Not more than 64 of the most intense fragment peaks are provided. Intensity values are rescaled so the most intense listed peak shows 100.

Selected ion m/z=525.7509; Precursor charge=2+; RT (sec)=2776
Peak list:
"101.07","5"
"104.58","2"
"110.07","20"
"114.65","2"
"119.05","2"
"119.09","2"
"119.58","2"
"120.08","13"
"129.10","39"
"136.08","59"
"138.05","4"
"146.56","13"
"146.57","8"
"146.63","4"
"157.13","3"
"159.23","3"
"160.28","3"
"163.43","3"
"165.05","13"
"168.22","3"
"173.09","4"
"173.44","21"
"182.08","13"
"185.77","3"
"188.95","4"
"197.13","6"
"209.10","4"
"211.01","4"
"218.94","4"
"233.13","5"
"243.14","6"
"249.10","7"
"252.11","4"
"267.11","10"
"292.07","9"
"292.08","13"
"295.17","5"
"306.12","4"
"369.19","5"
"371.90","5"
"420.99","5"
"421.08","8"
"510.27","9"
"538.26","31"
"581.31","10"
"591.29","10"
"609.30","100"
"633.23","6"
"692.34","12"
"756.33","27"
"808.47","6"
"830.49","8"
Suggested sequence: HETGLAM[Oxidation]IY
Match confidence: very strong
Competing matches: nothing close
PTMs: oxidation on M7; Formula: C46H71N11O15S; Monoisotopic mass: 1049.4852 Da; Precursor error: +2.0 ppm; Residues whose order the peaks leave open: H1-E2, T3-L5
Peak assignments: 609.30 is b(6), 136.08 is immonium Y, 538.26 is b(5), 756.33 is b(7), 110.07 is immonium H, 182.08 is y(1), 692.34 is b(7)-CH4SO, 581.31 is a(6), 591.29 is b(6)-H2O, 267.11 is b(2), 510.27 is a(5), 249.10 is b(2)-H2O, 295.17 is y(2)

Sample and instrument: Taxon: Homo sapiens. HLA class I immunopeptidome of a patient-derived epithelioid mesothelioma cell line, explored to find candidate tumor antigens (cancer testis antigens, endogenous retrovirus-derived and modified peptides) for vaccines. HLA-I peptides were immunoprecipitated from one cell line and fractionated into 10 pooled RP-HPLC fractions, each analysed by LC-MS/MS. Enzyme: none (no digestion step). Analysis was carried out on Orbitrap Fusion.